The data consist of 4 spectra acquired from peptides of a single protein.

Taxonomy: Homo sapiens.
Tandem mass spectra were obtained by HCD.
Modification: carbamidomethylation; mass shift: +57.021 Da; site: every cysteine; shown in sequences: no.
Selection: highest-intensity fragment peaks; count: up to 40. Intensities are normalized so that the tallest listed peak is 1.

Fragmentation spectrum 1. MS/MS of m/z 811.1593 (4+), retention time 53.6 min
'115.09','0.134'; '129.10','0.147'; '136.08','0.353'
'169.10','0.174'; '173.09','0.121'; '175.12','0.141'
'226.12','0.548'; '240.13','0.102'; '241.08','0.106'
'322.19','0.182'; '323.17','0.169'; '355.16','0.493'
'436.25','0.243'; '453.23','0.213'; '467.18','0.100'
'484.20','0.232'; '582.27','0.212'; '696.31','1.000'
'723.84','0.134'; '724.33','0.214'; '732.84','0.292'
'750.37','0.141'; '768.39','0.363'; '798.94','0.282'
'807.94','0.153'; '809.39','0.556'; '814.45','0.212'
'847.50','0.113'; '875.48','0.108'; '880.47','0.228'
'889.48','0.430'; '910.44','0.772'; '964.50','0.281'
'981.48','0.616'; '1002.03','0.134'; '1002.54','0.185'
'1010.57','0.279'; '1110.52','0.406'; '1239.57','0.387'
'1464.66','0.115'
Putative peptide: APAPTATSAPVKPGPALSYPQEEATLNEMFR, 98%
Interpreted peaks: 696.31 (y5), 910.44 (y7), 981.48 (y8), 809.39 (y6), 226.12 (internal PQ), 355.16 (internal PQE), 889.48 (b19^2+), 1110.52 (y9), 1239.57 (y10), 768.39 (b9), 136.08 (imm(Y)), 732.84 (y12^2+), 798.94 (b18-18^2+), 964.50 (b11), 436.25 (internal PGPAL), 484.20 (internal PQEE), 880.47 (b19-18^2+), 724.33 (y12-17^2+), 453.23 (y3), 582.27 (y4), 1002.54 (b21^2+ iso1), 322.19 (y2), 169.10 (b2), 323.17 (internal PGPA), 807.94 (b18^2+), 175.12 (y1), 750.37 (b9-18), 1002.03 (b21^2+), 723.84 (y12-18^2+), 173.09 (internal TA), 1464.66 (y12), 240.13 (b3)

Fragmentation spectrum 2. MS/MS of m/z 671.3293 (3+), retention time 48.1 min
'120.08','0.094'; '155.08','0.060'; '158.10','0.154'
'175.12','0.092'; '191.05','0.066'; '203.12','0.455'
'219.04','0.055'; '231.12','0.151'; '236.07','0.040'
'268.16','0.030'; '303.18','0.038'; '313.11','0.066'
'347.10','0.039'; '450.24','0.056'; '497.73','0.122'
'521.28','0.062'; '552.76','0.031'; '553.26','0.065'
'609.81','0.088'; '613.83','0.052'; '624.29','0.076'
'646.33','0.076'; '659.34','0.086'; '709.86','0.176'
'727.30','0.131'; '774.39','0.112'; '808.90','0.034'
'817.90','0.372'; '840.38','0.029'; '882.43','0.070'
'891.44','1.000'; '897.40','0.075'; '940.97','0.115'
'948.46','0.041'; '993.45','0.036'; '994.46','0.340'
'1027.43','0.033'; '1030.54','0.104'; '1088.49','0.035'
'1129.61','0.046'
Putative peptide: MVFSETVITSVGDEEGRR, 99%
Interpreted peaks: 891.44 (y16^2+), 203.12 (a2), 817.90 (y15^2+), 709.86 (y13^2+), 231.12 (b2), 940.97 (y17^2+), 774.39 (y14^2+), 120.08 (imm(F)), 175.12 (y1), 609.81 (y11^2+), 659.34 (y12^2+), 646.33 (y5), 882.43 (y16-18^2+), 553.26 (y10^2+), 1088.49 (y10-17), 808.90 (y15-18^2+)

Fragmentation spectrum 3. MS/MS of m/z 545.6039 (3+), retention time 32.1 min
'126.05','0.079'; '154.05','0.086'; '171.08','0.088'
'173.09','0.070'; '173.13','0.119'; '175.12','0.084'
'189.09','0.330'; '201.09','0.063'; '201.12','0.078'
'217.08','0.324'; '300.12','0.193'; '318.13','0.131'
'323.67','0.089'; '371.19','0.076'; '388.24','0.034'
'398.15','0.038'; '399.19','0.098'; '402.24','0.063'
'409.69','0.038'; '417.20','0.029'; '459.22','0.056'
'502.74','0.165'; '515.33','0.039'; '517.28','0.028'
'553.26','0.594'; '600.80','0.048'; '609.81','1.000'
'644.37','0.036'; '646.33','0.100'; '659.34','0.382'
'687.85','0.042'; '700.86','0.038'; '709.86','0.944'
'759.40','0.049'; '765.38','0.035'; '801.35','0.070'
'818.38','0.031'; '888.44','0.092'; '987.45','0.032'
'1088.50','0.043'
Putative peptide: SETVITSVGDEEGRR, 99%
Interpreted peaks: 609.81 (y11^2+), 709.86 (y13^2+), 553.26 (y10^2+), 659.34 (y12^2+), 189.09 (a2), 217.08 (b2), 300.12 (b3-18), 502.74 (y9^2+), 318.13 (b3), 173.13 (internal TV-28), 646.33 (y5), 399.19 (b4-18), 323.67 (y5^2+), 175.12 (y1), 201.12 (internal TV), 801.35 (y7-17), 459.22 (y8^2+), 600.80 (y11-18^2+), 1088.50 (y10-17), 409.69 (y7^2+), 700.86 (y13-18^2+), 765.38 (y14-18^2+), 388.24 (y3), 987.45 (y9-17), 818.38 (y7), 417.20 (b4), 517.28 (y4)

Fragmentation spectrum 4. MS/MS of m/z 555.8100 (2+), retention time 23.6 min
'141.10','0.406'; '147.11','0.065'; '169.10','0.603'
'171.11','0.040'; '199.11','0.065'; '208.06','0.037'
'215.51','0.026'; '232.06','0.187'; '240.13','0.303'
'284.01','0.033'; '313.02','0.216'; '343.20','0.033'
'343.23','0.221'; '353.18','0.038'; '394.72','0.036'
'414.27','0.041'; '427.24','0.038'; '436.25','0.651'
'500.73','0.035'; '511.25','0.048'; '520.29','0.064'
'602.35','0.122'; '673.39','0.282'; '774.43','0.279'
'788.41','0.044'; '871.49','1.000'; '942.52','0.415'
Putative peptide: APAPTATSAPVK, 99%
Interpreted peaks: 871.49 (y9), 436.25 (y9^2+), 169.10 (b2), 942.52 (y10), 141.10 (a2), 240.13 (b3), 673.39 (y7), 774.43 (y8), 343.23 (y3), 602.35 (y6), 199.11 (internal PT), 147.11 (y1), 520.29 (y11^2+), 414.27 (y4), 171.11 (internal PT-28), 427.24 (y9-18^2+)

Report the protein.
Dickkopf-related protein 3 (DKK3, Q9UBP4).

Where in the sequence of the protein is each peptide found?
APAPTATSAPVK (22-33), APAPTATSAPVKPGPALSYPQEEATLNEMFR (22-52), MVFSETVITSVGDEEGRR (126-143), SETVITSVGDEEGRR (129-143).

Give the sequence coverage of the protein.
Out of 350 residues, 49; that is 14%.